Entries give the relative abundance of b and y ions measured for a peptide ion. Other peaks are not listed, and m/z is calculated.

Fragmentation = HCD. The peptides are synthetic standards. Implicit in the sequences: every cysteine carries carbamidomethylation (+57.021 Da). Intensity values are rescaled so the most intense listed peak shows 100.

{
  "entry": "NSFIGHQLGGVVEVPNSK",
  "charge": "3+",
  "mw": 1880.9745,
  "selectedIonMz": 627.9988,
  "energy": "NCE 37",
  "data": [[147.113, 2.8, "y1+"], [202.082, 11.3, "b2+"], [223.124, 2.0, "y4++"], [234.145, 13.3, "y2+"], [328.661, 0.8, "b6++"], [348.188, 8.8, "y3+"], [349.151, 10.9, "b3+"], [386.714, 0.4, "y7++"], [445.241, 100.0, "y4+"], [462.235, 0.6, "b4+"], [506.254, 0.9, "b10++"], [544.309, 20.6, "y5+"], [656.315, 5.8, "b6+"], [673.352, 17.7, "y6+"], [682.370, 0.9, "y13++"], [710.881, 0.7, "y14++"], [772.420, 11.5, "y7+"], [784.374, 6.6, "b7+"], [871.488, 1.3, "y8+"], [897.458, 4.2, "b8+"], [928.510, 2.4, "y9+"], [954.479, 1.3, "b9+"], [985.531, 4.2, "y10+"], [1011.501, 8.8, "b10+"], [1098.615, 2.0, "y11+"], [1110.569, 4.3, "b11+"], [1209.637, 1.2, "b12+"], [1226.674, 0.8, "y12+"]]
}

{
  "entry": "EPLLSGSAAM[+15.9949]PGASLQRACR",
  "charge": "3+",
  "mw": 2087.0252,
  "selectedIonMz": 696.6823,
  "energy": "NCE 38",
  "data": [[175.119, 47.3, "y1+"], [227.103, 18.2, "b2+"], [335.150, 8.3, "y2+"], [340.187, 17.3, "b3+"], [402.219, 3.9, "y6++"], [406.187, 16.4, "y3+"], [481.253, 3.2, "y8++"], [540.303, 3.1, "b5+"], [558.291, 100.0, "y10++"], [562.288, 2.9, "y4+"], [631.808, 3.3, "y11++"], [667.327, 9.7, "y12++"], [702.845, 4.0, "y13++"], [746.361, 7.2, "y14++"], [774.872, 32.3, "y15++"], [818.388, 66.8, "y16++"], [874.930, 15.8, "y17++"], [890.463, 7.8, "y7+"], [931.472, 7.6, "y18++"], [1018.521, 3.3, "y9+"], [1115.574, 20.1, "y10+"]]
}

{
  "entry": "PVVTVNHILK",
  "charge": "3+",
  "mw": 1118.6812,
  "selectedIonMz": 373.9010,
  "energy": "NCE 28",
  "data": [[147.113, 48.0, "y1+"], [197.128, 71.3, "b2+"], [255.674, 16.4, "y4++"], [260.197, 28.8, "y2+"], [296.197, 17.0, "b3+"], [312.695, 5.0, "y5++"], [362.229, 13.0, "y6++"], [373.281, 26.9, "y3+"], [374.211, 84.9, "b7++"], [397.245, 19.9, "b4+"], [412.753, 57.8, "y7++"], [430.753, 11.8, "b8++"], [462.287, 64.9, "y8++"], [487.295, 3.8, "b9++"], [496.313, 8.1, "b5+"], [510.340, 21.8, "y4+"], [511.821, 12.0, "y9++"], [610.356, 11.2, "b6+"], [624.383, 45.0, "y5+"], [723.451, 50.3, "y6+"], [747.415, 13.0, "b7+"], [824.499, 100.0, "y7+"], [923.567, 10.0, "y8+"]]
}

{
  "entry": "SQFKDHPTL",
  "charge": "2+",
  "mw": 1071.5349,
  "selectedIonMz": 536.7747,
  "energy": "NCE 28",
  "data": [[132.102, 1.4, "y1+"], [216.098, 76.6, "b2+"], [233.150, 13.0, "y2+"], [330.202, 83.7, "y3+"], [363.166, 9.1, "b3+"], [372.177, 6.0, "b6++"], [420.704, 7.1, "b7++"], [429.229, 11.2, "y7++"], [467.261, 6.3, "y4+"], [471.227, 49.1, "b8++"], [491.261, 1.7, "b4+"], [493.259, 6.4, "y8++"], [582.288, 11.2, "y5+"], [606.288, 11.9, "b5+"], [710.383, 25.7, "y6+"], [743.347, 100.0, "b6+"], [857.452, 98.5, "y7+"]]
}